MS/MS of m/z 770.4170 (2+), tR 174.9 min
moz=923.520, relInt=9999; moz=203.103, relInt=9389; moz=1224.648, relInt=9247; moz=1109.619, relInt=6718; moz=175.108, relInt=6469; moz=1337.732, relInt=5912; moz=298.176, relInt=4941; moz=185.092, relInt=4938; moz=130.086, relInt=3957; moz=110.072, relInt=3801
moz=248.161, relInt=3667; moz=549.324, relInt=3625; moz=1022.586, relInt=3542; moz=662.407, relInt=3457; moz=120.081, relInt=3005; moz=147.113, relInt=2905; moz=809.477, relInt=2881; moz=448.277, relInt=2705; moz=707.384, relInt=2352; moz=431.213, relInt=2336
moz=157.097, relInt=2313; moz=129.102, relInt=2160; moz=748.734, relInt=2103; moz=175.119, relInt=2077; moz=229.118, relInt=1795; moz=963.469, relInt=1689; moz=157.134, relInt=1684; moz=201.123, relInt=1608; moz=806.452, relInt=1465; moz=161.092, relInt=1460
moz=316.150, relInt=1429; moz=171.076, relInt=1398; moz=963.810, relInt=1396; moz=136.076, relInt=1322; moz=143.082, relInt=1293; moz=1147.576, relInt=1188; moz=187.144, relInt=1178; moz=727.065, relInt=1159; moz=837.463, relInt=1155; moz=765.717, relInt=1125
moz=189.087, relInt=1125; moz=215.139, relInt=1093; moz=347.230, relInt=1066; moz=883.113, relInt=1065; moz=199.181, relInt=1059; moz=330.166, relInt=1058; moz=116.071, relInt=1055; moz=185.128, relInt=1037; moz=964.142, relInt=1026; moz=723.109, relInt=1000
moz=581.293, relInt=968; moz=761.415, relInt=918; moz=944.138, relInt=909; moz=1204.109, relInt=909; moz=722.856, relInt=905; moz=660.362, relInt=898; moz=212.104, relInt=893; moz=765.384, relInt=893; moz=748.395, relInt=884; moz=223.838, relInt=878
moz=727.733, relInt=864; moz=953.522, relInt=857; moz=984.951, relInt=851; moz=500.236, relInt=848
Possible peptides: {"TTLDSVNFLTTVTK": "almost certain, 99%"}
Mods: none | Monoisotopic mass: 1538.8192 Da | Intensity explained: 69% | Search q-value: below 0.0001 | Protein match: LD21067p (PAPLA1, Q9VLS7) | Residues: 1856-1869 | Organism: Drosophila melanogaster | Measured neutral mass: 1538.819 Da
Labelled peaks:
moz=923.520, relInt=9999, annotation=y8; moz=203.103, relInt=9389, annotation=b2; moz=1224.648, relInt=9247, annotation=y11; moz=1109.619, relInt=6718, annotation=y10; moz=175.108, relInt=6469, annotation=a2; moz=1337.732, relInt=5912, annotation=y12; moz=298.176, relInt=4941, annotation=b3-H2O; moz=185.092, relInt=4938, annotation=b2-H2O; moz=130.086, relInt=3957, annotation=y1-NH3; moz=110.072, relInt=3801, annotation=unassigned
moz=248.161, relInt=3667, annotation=y2; moz=549.324, relInt=3625, annotation=y5; moz=1022.586, relInt=3542, annotation=y9; moz=662.407, relInt=3457, annotation=y6; moz=120.081, relInt=3005, annotation=Imm-F; moz=147.113, relInt=2905, annotation=y1; moz=809.477, relInt=2881, annotation=y7; moz=448.277, relInt=2705, annotation=y4; moz=707.384, relInt=2352, annotation=unassigned; moz=431.213, relInt=2336, annotation=b4
moz=157.097, relInt=2313, annotation=unassigned; moz=129.102, relInt=2160, annotation=y1-H2O; moz=748.734, relInt=2103, annotation=unassigned; moz=175.119, relInt=2077, annotation=unassigned; moz=229.118, relInt=1795, annotation=int. LD; moz=963.469, relInt=1689, annotation=unassigned; moz=157.134, relInt=1684, annotation=unassigned; moz=201.123, relInt=1608, annotation=int. TV; moz=806.452, relInt=1465, annotation=unassigned; moz=161.092, relInt=1460, annotation=unassigned
moz=316.150, relInt=1429, annotation=int. LDS; moz=171.076, relInt=1398, annotation=unassigned; moz=963.810, relInt=1396, annotation=unassigned; moz=136.076, relInt=1322, annotation=unassigned; moz=143.082, relInt=1293, annotation=unassigned; moz=1147.576, relInt=1188, annotation=unassigned; moz=187.144, relInt=1178, annotation=int. TL-CO; moz=727.065, relInt=1159, annotation=unassigned; moz=837.463, relInt=1155, annotation=unassigned; moz=765.717, relInt=1125, annotation=unassigned
moz=189.087, relInt=1125, annotation=unassigned; moz=215.139, relInt=1093, annotation=int. TL; moz=347.230, relInt=1066, annotation=y3; moz=883.113, relInt=1065, annotation=unassigned; moz=199.181, relInt=1059, annotation=unassigned; moz=330.166, relInt=1058, annotation=int. TLD; moz=116.071, relInt=1055, annotation=unassigned; moz=185.128, relInt=1037, annotation=unassigned; moz=964.142, relInt=1026, annotation=unassigned; moz=723.109, relInt=1000, annotation=unassigned
moz=581.293, relInt=968, annotation=unassigned; moz=761.415, relInt=918, annotation=precursor-H2O^2; moz=944.138, relInt=909, annotation=unassigned; moz=1204.109, relInt=909, annotation=unassigned; moz=722.856, relInt=905, annotation=unassigned; moz=660.362, relInt=898, annotation=y12-H2O^2; moz=212.104, relInt=893, annotation=unassigned; moz=765.384, relInt=893, annotation=unassigned; moz=748.395, relInt=884, annotation=unassigned; moz=223.838, relInt=878, annotation=unassigned
moz=727.733, relInt=864, annotation=unassigned; moz=953.522, relInt=857, annotation=unassigned; moz=984.951, relInt=851, annotation=unassigned; moz=500.236, relInt=848, annotation=b5-H2O

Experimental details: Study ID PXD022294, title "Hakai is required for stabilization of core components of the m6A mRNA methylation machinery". Organism: Drosophila melanogaster. The study asks how the E3 ubiquitin ligase Hakai contributes to the m6A mRNA methyltransferase complex in Drosophila S2R+ cells. Proteome analyses compared Hakai-depleted cells with lacZ dsRNA control cells using SILAC forward and reverse label swaps, and label-free proteomes were acquired for control knockdowns. The sample: strain: S2R+; material: cells; genotype: control knockdown (lacZ dsRNA). The peptides come from proteins digested with trypsin. The spectra come from Q Exactive Plus, and fragmentation was by HCD.